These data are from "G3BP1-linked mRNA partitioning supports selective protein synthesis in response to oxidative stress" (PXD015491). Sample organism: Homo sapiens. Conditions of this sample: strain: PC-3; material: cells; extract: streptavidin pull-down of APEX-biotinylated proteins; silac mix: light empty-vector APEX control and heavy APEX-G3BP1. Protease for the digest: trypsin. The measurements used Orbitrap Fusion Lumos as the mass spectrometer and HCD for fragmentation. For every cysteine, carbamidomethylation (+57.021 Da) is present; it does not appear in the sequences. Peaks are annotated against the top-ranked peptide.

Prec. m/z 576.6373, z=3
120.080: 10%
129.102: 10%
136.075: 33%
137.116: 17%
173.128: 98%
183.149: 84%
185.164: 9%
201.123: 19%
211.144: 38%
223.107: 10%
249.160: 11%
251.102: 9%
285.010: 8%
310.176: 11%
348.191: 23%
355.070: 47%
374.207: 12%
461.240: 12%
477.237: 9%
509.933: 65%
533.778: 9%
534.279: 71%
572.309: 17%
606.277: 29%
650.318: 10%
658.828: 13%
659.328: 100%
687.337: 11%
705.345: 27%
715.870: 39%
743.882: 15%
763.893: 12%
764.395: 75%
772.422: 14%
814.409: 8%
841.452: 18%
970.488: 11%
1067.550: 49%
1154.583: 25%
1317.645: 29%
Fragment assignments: 659.328: y10^2; 173.128: a2; 183.149: int. LP-28; 764.395: y12^2; 534.279: y8^2; 509.933: y12^3; 1067.550: y8; 715.870: y11^2; 211.144: int. LP; 136.075: imm(Y); 1317.645: y10; 606.277: y4; 705.345: y5; 1154.583: y9; 348.191: y2; 201.123: b2; 841.452: y6; 461.240: int. PIYS; 374.207: int. PIY; 970.488: y7; 687.337: y5-18; 223.107: int. YS-28; 650.318: y10-18^2; 251.102: int. YS; 477.237: y3
Hits: {"SLPIYSPEK[+8.0142]VEEYR[+10.0083]": "secure, 99%"}
Chemical formula: C66[13C]12H120N12[15N]6O25
Precursor mass error: +0.2 ppm
Intensity explained: 81%
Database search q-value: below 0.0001
Protein: Unconventional myosin-Ib (MYO1B, O43795)
Position in protein: 60-73
Neutral mass: 1726.890 Da